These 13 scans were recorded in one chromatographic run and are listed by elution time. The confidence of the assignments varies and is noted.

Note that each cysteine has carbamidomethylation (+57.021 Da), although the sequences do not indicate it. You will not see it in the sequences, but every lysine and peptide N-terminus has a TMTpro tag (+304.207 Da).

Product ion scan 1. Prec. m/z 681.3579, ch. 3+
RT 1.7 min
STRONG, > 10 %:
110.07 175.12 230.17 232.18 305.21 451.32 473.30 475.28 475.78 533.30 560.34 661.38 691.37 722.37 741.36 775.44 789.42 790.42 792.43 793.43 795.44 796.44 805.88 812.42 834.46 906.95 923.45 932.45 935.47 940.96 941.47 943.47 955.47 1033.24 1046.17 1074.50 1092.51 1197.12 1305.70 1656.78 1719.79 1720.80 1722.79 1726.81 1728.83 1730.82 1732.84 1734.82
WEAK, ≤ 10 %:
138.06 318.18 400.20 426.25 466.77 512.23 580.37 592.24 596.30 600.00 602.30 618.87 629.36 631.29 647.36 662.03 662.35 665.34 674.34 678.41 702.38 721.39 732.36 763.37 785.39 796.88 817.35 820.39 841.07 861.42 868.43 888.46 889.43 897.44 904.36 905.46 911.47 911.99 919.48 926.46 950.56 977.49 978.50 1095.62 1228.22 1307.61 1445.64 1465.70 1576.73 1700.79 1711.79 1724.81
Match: PASTNSDDVRDEK
Confidence in the match: 99%
Labelled peaks: 475.78 = y5^2 | 1092.51 = b8 | 305.21 = whole tag | 533.30 = y6^2 | 473.30 = b2 | 560.34 = b3 | 451.32 = y1 | 834.46 = y4-17 | 1074.50 = b8-18 | 661.38 = b4 | 580.37 = y2 | 977.49 = b7 | 950.56 = y5 | 785.39 = y11^2 | 466.77 = y5-18^2 | 1465.70 = y10-17 | 426.25 = y4^2 | 674.34 = b10^2 | 665.34 = b10-18^2

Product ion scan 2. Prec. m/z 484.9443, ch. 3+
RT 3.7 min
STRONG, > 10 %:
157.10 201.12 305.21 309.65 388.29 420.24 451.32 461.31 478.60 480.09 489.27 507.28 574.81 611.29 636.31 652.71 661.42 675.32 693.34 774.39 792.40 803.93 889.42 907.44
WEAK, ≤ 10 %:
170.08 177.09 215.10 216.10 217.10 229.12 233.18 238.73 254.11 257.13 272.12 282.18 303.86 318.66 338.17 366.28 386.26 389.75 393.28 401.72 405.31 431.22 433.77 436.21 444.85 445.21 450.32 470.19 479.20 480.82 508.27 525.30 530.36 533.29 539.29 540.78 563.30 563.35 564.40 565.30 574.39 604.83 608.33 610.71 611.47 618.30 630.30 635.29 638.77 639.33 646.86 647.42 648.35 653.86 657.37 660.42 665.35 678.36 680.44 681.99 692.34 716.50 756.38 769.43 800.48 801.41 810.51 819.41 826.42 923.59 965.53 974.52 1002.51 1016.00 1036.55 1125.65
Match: DSEGVD(-h2o)IK
Confidence in the match: 90%
Labelled peaks: 693.34 = b4 | 661.42 = y3 | 305.21 = whole tag | 451.32 = y1 | 636.31 = b3 | 507.28 = b2 | 675.32 = b4-18 | 420.24 = b1 | 792.40 = b5 | 889.42 = b6 | 489.27 = b2-18 | 774.39 = b5-18 | 157.10 = int(GV) | 564.40 = y2 | 800.48 = y5-17 | 618.30 = b3-18 | 1002.51 = b7 | 608.33 = a3 | 254.11 = int(GVD(-h2o))

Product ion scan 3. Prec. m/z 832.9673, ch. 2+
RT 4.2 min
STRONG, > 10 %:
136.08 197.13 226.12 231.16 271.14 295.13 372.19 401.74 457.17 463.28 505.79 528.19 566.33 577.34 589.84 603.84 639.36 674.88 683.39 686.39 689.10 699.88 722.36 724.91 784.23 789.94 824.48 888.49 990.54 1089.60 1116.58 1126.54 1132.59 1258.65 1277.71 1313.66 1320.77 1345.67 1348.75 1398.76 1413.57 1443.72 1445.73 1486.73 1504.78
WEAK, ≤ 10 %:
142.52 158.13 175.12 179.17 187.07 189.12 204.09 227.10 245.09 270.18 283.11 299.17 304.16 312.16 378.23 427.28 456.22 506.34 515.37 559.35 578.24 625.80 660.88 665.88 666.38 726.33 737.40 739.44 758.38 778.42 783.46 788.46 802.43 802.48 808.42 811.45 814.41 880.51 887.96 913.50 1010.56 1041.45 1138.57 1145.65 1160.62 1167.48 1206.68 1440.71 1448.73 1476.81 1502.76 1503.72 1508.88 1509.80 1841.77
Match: RPPEEPPVAAQVA
Confidence in the match: 98%
Labelled peaks: 639.36 = b9^2 | 603.84 = b8^2 | 1348.75 = b10 | 505.79 = b6^2 | 1089.60 = b7-18 | 1277.71 = b9 | 674.88 = b10^2 | 271.14 = int(AAQ) | 566.33 = int(PVAAQV) | 1010.56 = b6 | 666.38 = b10-18^2 iso1 | 299.17 = y3-18 | 189.12 = y2 | 1476.81 = b11 | 1206.68 = b8 | 913.50 = b5 | 665.88 = b10-18^2

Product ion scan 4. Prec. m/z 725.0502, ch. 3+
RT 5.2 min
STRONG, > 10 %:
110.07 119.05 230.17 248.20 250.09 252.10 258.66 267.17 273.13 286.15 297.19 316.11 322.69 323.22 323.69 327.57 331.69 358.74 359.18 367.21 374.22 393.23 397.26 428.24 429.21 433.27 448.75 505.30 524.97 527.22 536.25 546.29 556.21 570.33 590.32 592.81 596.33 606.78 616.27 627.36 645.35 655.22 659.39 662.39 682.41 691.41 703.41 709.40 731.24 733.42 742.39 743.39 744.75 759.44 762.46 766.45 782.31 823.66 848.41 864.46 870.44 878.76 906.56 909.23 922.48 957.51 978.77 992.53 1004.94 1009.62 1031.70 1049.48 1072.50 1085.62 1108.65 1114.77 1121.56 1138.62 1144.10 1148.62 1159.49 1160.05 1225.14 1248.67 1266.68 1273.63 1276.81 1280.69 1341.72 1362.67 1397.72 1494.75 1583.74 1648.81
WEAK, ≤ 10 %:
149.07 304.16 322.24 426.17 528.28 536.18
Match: QTQAMQELHRVELER with an M+1 precursor
Confidence in the match: 50%
Alternatives: QTQAMQ(deam)ELHRVELER [20%]; other [30%]
The extra dalton could be deamidation or an isotope peak.
Labelled peaks under the best match: 733.42 = b4 | 110.07 = immonium H | 1121.56 = b7 | 645.35 = y5 | 433.27 = b1 | 870.44 = y14^2 | 864.46 = b5 | 546.29 = y4 | 992.53 = b6 | 662.39 = b3 | 286.15 = y2-18 | 304.16 = y2 | 528.28 = y4-18

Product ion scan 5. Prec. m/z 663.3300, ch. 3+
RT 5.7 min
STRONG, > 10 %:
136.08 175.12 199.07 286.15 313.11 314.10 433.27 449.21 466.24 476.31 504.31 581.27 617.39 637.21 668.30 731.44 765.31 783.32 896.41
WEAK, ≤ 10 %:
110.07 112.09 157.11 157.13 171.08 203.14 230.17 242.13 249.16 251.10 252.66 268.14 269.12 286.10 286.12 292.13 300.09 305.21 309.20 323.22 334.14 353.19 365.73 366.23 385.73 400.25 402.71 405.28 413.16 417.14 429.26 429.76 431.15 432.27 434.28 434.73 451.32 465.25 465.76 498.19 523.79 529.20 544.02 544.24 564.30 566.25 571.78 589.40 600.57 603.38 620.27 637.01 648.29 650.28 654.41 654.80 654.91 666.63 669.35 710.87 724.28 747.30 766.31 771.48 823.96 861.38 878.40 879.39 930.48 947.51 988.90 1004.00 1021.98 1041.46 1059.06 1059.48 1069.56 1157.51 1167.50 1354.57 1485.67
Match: no reliable match

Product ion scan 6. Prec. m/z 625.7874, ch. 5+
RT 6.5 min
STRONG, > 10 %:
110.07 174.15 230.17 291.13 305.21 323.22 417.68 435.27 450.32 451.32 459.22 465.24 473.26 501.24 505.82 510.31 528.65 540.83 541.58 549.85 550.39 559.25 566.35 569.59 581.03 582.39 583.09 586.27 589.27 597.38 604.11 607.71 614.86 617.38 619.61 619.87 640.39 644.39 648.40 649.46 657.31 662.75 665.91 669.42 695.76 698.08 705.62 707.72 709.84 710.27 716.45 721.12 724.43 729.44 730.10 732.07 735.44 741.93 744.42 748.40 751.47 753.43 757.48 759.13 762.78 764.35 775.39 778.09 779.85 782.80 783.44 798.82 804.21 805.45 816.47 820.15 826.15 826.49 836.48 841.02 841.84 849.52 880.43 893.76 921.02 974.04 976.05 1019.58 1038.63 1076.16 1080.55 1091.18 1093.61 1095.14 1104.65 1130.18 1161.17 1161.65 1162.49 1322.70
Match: unknown

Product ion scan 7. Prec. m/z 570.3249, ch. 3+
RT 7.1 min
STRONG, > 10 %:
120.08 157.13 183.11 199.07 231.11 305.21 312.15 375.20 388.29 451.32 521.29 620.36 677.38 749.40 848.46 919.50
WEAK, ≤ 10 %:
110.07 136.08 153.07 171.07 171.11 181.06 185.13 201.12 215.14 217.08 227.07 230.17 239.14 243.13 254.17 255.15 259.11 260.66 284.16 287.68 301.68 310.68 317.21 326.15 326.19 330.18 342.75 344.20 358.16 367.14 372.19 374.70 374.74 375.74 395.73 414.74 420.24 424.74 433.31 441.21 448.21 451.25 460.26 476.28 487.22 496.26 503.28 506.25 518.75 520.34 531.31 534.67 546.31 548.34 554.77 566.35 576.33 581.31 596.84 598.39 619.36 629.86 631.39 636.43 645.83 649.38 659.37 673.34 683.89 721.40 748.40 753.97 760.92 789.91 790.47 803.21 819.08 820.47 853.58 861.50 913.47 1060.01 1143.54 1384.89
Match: DTVEVALED(-h2o)K
Confidence in the match: 75%
Alternatives: DTVEVALE(-h2o)DK [15%]
Positional isomers that this scan does not fully resolve.
Labelled peaks under the best match: 749.40 = b4 | 677.38 = y3 | 620.36 = b3 | 305.21 = whole tag | 919.50 = b6 | 521.29 = b2 | 848.46 = b5 | 451.32 = y1 | 790.47 = y4 | 548.34 = y2 | 820.47 = a5 | 861.50 = y5 | 659.37 = y3-18 | 503.28 = b2-18 | 721.40 = a4 | 395.73 = y4^2 | 531.31 = y2-17 | 433.31 = y1-18 | 420.24 = b1

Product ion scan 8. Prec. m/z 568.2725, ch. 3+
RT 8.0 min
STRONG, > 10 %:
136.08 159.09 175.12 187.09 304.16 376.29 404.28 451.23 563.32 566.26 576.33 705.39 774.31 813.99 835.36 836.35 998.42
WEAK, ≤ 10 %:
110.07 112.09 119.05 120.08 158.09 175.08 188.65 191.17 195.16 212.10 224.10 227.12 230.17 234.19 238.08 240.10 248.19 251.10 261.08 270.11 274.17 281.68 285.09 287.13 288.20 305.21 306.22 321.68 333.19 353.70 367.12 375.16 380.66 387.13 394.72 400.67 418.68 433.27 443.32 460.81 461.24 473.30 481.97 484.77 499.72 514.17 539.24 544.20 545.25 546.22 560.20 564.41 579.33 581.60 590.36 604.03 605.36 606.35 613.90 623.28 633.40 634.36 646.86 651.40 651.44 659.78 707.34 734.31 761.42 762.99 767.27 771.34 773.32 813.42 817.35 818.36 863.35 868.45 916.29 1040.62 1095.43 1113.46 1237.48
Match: VWDYET(-h2o)GDFER
Confidence in the match: 65%
Alternatives: VWDYE(-h2o)TGDFER [25%]
Positional isomers that this scan does not fully resolve.
Labelled peaks under the best match: 136.08 = immonium Y | 705.39 = b3 | 404.28 = b1 | 159.09 = immonium W | 451.23 = y3 | 376.29 = a1 | 835.36 = y7 | 998.42 = y8 | 175.12 = y1 | 304.16 = y2 | 566.26 = y4 | 120.08 = immonium F | 158.09 = y1-17 | 590.36 = b2 | 499.72 = y8^2 | 817.35 = y7-18 | 623.28 = y5 | 305.21 = whole tag | 112.09 = immonium R-17 | 270.11 = int(ET(-h2o)G) | 1095.43 = y9-18 | 1113.46 = y9 | 287.13 = y2-17 | 868.45 = b4

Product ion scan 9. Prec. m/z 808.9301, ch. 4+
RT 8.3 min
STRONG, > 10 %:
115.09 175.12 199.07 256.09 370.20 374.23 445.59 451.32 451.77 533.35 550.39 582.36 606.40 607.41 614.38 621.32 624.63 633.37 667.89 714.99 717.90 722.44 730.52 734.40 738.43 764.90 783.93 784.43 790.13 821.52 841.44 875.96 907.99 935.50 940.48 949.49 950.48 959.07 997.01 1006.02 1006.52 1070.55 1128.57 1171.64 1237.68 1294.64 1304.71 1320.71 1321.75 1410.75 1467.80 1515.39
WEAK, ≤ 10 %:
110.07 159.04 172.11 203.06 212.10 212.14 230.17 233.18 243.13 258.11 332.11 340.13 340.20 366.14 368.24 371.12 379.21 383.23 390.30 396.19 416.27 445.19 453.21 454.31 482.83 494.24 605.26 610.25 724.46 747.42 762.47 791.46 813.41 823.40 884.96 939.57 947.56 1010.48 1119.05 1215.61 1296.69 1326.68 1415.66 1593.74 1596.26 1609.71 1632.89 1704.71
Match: NKLEGDSDVDSELEDRVDGVK with an M+1 precursor
Confidence in the match: 90%
Labelled peaks: 841.44 = b10^2 | 607.41 = y3 | 451.32 = y1 | 722.44 = y4 | 949.49 = b12^2 | 734.40 = b8^2 | 1070.55 = b14^2 | 940.48 = y14^2 | 784.43 = b9^2 iso1 | 1006.52 = b13^2 iso1 | 875.96 = b11-18^2 | 445.59 = y9^3 | 633.37 = b6^2 | 821.52 = y5 | 1006.02 = b13^2 | 550.39 = y2 | 997.01 = b13-18^2 | 783.93 = b9^2 | 1467.80 = b8 | 533.35 = y2-17 | 667.89 = y9^2 | 1119.05 = b15-18^2 | 332.11 = int(DSE) | 482.83 = b3^2 | 243.13 = int(LE) | 884.96 = b11^2 | 203.06 = int(DS)

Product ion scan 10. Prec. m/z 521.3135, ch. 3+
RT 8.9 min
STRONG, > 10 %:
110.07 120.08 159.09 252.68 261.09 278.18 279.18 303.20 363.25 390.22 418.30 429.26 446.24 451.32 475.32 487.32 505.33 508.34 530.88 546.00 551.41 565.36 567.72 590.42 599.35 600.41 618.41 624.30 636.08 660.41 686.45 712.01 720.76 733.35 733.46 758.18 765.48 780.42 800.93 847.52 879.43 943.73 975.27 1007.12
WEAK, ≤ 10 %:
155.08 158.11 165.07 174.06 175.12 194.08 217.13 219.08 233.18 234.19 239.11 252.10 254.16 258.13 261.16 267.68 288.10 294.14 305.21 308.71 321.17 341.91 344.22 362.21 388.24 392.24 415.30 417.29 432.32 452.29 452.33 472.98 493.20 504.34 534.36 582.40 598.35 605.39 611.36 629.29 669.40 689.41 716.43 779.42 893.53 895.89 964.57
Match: ISLFQAM(ox)K
Confidence in the match: 99%
Labelled peaks: 120.08 = immonium F | 451.32 = y1 | 618.41 = b3 | 600.41 = b3-18 | 505.33 = b2 | 765.48 = b4 | 487.32 = b2-18 | 590.42 = a3 | 418.30 = b1 | 780.42 = y4-17 | 605.39 = y3-64 | 669.40 = y3 | 598.35 = y2 | 893.53 = b5 | 305.21 = whole tag | 534.36 = y2-64 | 964.57 = b6

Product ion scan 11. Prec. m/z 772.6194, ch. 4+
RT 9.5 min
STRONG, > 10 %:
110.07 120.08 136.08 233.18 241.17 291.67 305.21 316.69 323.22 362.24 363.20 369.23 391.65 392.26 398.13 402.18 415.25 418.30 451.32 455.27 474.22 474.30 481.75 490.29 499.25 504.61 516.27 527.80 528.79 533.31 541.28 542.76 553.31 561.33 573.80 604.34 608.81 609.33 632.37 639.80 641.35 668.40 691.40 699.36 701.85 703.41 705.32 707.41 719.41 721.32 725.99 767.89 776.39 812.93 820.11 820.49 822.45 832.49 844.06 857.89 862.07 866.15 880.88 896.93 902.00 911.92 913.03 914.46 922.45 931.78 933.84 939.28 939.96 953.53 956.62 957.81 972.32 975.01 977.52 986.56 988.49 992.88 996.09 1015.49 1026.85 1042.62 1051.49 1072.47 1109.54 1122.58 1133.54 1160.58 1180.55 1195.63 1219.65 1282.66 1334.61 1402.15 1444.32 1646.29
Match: GAGAASSTDSLDTLSN(deam)GPEGCMVAVATSR
Confidence in the match: 90%
Labelled peaks: 632.37 = b5 | 561.33 = b4 | 604.34 = y6 | 719.41 = b6 | 533.31 = y5 | 703.41 = y7 | 1180.55 = y11 | 490.29 = b3 | 363.20 = y3 | 1051.49 = y10 | 1334.61 = y13 | 1109.54 = b10 | 362.24 = b1 | 516.27 = y5-17

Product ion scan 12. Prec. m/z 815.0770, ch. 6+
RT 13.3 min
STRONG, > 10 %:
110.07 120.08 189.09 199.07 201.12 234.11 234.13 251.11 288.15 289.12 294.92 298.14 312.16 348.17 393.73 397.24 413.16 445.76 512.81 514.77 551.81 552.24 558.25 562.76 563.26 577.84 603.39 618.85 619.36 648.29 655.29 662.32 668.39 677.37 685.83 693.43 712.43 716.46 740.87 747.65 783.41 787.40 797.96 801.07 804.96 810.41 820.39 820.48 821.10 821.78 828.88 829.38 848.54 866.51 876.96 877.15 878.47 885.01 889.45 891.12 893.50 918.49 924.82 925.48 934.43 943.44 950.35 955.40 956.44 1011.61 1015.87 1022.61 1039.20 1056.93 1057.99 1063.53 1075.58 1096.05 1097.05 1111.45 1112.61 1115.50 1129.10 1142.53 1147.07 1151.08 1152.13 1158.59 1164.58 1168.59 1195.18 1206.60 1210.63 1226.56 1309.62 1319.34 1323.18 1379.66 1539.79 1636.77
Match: TGEKPN(deam)GSVEPERELDLPVDLDDISEADLDHPDLFQNR with an M+1 precursor
Confidence in the match: 45%
Alternatives: other [55%]
Labelled peaks: 829.38 = y14^2 iso1 | 828.88 = y14^2 | 783.41 = b16^3 | 1039.20 = b23^3 | 821.10 = b17^3 | 889.45 = y7 | 512.81 = b4^2 | 563.26 = y9-17^2 iso1 | 677.37 = y5 | 924.82 = b20^3 | 562.76 = y9-17^2 | 934.43 = y16-17^2 | 120.08 = immonium F | 110.07 = immonium H | 618.85 = b6^2

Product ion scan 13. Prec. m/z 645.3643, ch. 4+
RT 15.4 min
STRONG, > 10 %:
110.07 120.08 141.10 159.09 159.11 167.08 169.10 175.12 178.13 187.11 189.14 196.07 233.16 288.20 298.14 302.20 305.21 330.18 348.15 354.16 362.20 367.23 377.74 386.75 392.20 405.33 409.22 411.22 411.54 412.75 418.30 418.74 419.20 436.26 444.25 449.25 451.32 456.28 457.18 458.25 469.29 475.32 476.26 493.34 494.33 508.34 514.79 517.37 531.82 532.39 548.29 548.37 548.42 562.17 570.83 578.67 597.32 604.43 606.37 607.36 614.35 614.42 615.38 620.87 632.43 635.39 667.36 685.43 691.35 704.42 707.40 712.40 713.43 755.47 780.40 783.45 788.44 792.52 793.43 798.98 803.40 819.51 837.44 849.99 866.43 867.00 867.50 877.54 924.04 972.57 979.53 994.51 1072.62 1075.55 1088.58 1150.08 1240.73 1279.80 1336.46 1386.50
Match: LLSHCLLVTLAAHLPAEFTPA
Confidence in the match: 99%
Labelled peaks: 187.11 = y2 | 120.08 = immonium F | 867.50 = b13^2 | 578.67 = b13^3 | 110.07 = immonium H | 458.25 = b5^2 | 169.10 = y2-18 | 514.79 = b6^2 | 924.04 = b14^2 | 449.25 = b5-18^2 | 620.87 = b8^2 | 972.57 = b15^2 | 1072.62 = b17^2 | 348.15 = int(AEF) | 1240.73 = b8 | 755.47 = b4 | 411.22 = int(LPAE) | 798.98 = b12^2 | 418.30 = b1 | 305.21 = whole tag

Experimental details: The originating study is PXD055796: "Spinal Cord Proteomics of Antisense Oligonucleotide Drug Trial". The origin of the sample is Homo sapiens. Sample conditions: run type: fraction series; material: spinal cord tissue; extract: high-pH reversed-phase peptide fraction; fraction: 49. Digested with trypsin. Acquired on Orbitrap Astral with HCD.